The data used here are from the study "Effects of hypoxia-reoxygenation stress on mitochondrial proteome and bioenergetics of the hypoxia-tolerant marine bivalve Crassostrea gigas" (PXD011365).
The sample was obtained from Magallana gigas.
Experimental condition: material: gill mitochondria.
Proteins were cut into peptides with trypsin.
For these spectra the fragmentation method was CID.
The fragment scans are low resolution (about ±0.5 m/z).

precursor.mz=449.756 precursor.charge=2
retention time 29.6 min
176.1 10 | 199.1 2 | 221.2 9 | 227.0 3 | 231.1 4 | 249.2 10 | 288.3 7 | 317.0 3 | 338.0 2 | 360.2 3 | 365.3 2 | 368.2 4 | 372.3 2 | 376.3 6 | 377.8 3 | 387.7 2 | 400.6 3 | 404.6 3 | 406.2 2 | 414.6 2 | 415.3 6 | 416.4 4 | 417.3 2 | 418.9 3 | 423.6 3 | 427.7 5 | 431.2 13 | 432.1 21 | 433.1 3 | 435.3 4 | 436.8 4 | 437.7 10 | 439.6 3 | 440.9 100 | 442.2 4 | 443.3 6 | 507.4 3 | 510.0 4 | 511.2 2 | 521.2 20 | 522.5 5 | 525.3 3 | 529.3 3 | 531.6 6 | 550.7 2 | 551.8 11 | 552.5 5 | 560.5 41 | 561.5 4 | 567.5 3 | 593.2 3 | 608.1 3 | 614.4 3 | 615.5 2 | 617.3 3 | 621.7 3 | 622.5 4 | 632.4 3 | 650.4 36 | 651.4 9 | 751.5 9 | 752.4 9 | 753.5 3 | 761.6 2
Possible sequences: {"FTEFKVK": "very likely"}
Molecular formula: C44H67N9O11; Explained intensity: 46%; Backbone bonds with an ion: 5 of 6; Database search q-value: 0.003; Observed mass: 897.497 Da; Order taken from the database: K5-V6
Peak labels:
- y4, 521.2
- y5, 650.4
- y6, 751.5
- b2, 249.2
- b4, 525.3
- b6, 752.4
- y5-H2O, 632.4
- b2-H2O, 231.1
- b3-H2O, 360.2
- b4-H2O, 507.4
- a2, 221.2
- precursor-H2O++, 440.9
- y5 isotope, 651.4
- b6 isotope, 753.5